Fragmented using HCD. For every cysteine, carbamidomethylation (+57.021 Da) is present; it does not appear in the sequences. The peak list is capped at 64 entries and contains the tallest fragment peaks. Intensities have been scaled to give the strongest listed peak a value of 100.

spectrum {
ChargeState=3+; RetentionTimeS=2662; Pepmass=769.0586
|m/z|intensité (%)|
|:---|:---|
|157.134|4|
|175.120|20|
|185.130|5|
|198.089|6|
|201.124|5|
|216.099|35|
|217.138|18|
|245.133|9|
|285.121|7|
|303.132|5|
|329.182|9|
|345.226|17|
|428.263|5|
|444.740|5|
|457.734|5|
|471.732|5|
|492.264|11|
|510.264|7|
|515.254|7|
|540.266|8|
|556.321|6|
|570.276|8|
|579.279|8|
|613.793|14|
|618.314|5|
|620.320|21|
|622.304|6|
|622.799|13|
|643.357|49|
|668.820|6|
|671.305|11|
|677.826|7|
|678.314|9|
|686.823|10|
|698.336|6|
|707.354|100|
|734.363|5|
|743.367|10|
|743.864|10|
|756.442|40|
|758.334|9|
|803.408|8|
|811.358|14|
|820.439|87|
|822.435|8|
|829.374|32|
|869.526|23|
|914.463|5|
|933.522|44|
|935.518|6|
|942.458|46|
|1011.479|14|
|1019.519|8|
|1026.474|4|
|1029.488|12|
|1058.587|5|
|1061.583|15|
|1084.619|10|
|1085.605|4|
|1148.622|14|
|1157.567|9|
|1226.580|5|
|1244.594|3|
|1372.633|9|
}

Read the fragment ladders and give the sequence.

Precursor neutral mass is 2304.154 Da (m/z 769.0586, charge state 3+).

The y ladder begins at 19.018 (water plus a proton) and is read from the C-terminus:
y1 175.120: +156.102 = R
y3 345.226: +170.106 = a gap that could be A + V, or G + L/I
y4 492.264: +147.038 = M(+15.99)
y5 620.320: +128.056 = Q
y6 707.354: +87.034 = S
y7 820.439: +113.085 = L/I
y8 933.522: +113.083 = L/I
y9 1061.583: +128.061 = Q
y10 1148.622: +87.039 = S
From the last y ion to the whole peptide (MH+): 1156.54 = unidentified residues

b series read N-terminus first; origin at a proton (1.007):
b2 245.133: +244.126 = a gap that could be F + P, or L/I + M
b(n) 540.266: +295.133 = unidentified residues
b(n) 671.305: +131.039 = M
b(n) 758.334: +87.029 = S
b(n) 829.374: +71.040 = A
b(n) 942.458: +113.084 = L/I
b(n) 1029.488: +87.030 = S
b(n) 1244.594: +215.106 = a gap that could be N + T, or Q + S
b(n) 1372.633: +128.039 = Q

Joining the ladders at b 1029.488 and y 1148.622: 128.06 = Q

Reading, N- to C-terminus: [244.126][295.133]MSALSQSQLLSQM[Oxidation][170.106]R (unresolved stretches are given as masses). L = Leu or Ile.

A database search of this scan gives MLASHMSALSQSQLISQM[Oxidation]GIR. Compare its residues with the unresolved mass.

244.126 Da is ML, whose residues add up to 244.125.
295.133 Da is ASH, whose residues add up to 295.128.
170.106 Da is GI, whose residues add up to 170.106.
Total: 2304.139 Da calculated, 2304.154 Da from the precursor.

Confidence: 99%
Annotation: 157.134: int LA-28, 175.120: y1, 185.130: int LA, 198.089: int SQ-18, 201.124: int LS, 216.099: int SQ, 217.138: a2, 245.133: b2, 285.121: int SQS-18, 303.132: int SQS, 329.182: int LSQ, 345.226: y3, 428.263: y4-64, 471.732: b9^2, 492.264: y4, 515.254: b10^2, 540.266: b5, 556.321: y5-64, 570.276: b11-18^2, 579.279: b11^2, 613.793: b12-18^2, 620.320: y5, 622.799: b12^2, 643.357: y6-64, 671.305: b6, 677.826: b13-18^2, 678.314: b13-17^2, 686.823: b13^2, 707.354: y6, 734.363: b14-18^2, 743.367: b14^2, 743.864: b14^2 iso1, 756.442: y7-64, 758.334: b7, 803.408: y7-17, 811.358: b8-18, 820.439: y7, 829.374: b8, 869.526: y8-64, 914.463: a9, 933.522: y8, 942.458: b9, 1011.479: b10-18, 1029.488: b10, 1061.583: y9, 1084.619: y10-64, 1148.622: y10, 1226.580: b12-18, 1244.594: b12, 1372.633: b13